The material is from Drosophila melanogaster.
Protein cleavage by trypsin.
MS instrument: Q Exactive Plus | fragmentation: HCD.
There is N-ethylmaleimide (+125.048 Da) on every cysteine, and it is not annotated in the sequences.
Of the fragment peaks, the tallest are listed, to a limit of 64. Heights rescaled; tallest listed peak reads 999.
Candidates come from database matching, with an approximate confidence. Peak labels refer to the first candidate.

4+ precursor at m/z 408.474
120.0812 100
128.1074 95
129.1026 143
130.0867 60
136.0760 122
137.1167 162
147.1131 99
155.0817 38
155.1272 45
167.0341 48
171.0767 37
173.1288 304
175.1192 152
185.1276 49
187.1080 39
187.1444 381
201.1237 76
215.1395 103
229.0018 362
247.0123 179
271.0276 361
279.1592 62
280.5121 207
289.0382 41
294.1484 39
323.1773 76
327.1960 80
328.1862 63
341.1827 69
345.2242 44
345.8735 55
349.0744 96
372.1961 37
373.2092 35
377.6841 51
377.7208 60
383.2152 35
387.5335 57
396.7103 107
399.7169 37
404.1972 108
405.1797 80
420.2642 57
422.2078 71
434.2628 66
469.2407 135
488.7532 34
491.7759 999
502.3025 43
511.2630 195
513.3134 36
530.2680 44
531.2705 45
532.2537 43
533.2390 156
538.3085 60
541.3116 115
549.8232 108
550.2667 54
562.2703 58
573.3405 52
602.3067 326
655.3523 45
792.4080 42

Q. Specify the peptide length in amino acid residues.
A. Number of residues: 13.

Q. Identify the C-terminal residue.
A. Lysine, symbol K.

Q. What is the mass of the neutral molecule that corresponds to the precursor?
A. 1629.867 Da = 4 × (m/z − 1.00728).

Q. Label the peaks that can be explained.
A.
m/z 147.1131: y1 +K
m/z 294.1484: y2 +M[Oxidation]
m/z 422.2078: y3 +Q
m/z 550.2667: y4 +Q
m/z 327.1960: b5^2
m/z 377.7208: b6^2 +T
m/z 434.2628: b7^2 +I
m/z 491.7759: b8^2 +D
m/z 328.1862: b8^3
m/z 541.3116: b9^2 +V
m/z 129.1026: y1-H2O
m/z 130.0867: y1-NH3
m/z 404.1972: y3-H2O
m/z 405.1797: y3-NH3
m/z 532.2537: y4-H2O
m/z 533.2390: y4-NH3
m/z 341.1827: int(KPD)

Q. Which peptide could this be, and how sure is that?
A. RRKPDTIDVQQM[Oxidation]K
ID confidence: 99%

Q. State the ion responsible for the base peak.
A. The ion b8^2 gives the peak at m/z 491.7759; it corresponds to the first 8 residues (RRKPDTID), charge 2+.

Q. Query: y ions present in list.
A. y1, y2, y3 and y4.

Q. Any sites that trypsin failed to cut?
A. After R1 and R2; 2 in total.

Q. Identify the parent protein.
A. Moesin/ezrin/radixin homolog 1 (Moe, P46150), residues 295 to 307 (shared; other genes: 1).